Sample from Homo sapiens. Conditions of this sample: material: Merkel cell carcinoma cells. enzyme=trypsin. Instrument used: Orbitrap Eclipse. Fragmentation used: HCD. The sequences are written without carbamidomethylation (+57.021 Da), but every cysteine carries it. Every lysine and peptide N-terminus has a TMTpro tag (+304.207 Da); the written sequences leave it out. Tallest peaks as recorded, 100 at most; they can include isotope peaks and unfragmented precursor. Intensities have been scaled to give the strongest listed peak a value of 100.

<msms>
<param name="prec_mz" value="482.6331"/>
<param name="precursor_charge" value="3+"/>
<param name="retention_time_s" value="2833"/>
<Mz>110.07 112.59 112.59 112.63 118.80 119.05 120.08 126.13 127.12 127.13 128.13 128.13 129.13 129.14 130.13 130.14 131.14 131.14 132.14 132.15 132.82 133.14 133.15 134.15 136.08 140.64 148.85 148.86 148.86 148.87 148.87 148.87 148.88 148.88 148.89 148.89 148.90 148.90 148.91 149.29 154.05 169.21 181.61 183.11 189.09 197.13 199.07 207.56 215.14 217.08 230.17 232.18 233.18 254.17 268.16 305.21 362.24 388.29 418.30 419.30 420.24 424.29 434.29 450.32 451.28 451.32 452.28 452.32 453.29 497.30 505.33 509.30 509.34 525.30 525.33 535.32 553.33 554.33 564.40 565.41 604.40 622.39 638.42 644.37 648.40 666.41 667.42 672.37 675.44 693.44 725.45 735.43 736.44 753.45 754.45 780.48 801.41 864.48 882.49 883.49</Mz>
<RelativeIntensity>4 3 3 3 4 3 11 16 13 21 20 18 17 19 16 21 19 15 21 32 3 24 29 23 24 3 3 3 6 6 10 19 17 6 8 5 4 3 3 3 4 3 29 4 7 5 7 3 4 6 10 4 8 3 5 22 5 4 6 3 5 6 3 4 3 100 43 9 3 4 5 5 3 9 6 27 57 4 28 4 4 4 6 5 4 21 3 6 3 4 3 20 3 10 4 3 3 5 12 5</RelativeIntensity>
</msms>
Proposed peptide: FTLSEIK [confident]
Chemical formula: C55[13C]14H114N10[15N]4O18 | Monoisotopic mass: 1444.8787 Da | Precursor error: -0.8 ppm | Explained intensity: 72% | Bonds covered: 6 of 6 | Protein: Cyclin-dependent kinase 9 (CDK9, P50750) | Species: Homo sapiens | Observed mass: 1444.877 Da
Assigned peaks:
451.32 y(1)
564.40 y(2)
693.44 y(3)
780.48 y(4)
452.28 b(1)
553.33 b(2)
666.41 b(3)
753.45 b(4)
882.49 b(5)
434.29 y(1)-NH3
675.44 y(3)-H2O
535.32 b(2)-H2O
648.40 b(3)-H2O
735.43 b(4)-H2O
864.48 b(5)-H2O
424.29 a(1)
525.33 a(2)
638.42 a(3)
725.45 a(4)
189.09 int SE-CO
197.13 int TL-H2O
199.07 int SE-H2O
215.14 int TL
217.08 int SE
120.08 imm. F
305.21 whole tag
126.13 tag reporter
127.12 tag reporter
127.13 tag reporter
128.13 tag reporter
128.13 tag reporter
129.13 tag reporter
129.14 tag reporter
130.13 tag reporter
130.14 tag reporter
131.14 tag reporter
131.14 tag reporter
132.14 tag reporter
132.15 tag reporter
133.14 tag reporter
133.15 tag reporter
134.15 tag reporter
452.32 y(1) isotope
453.29 b(1) isotope
554.33 b(2) isotope
565.41 y(2) isotope
667.42 b(3) isotope
736.44 b(4)-H2O isotope
754.45 b(4) isotope
883.49 b(5) isotope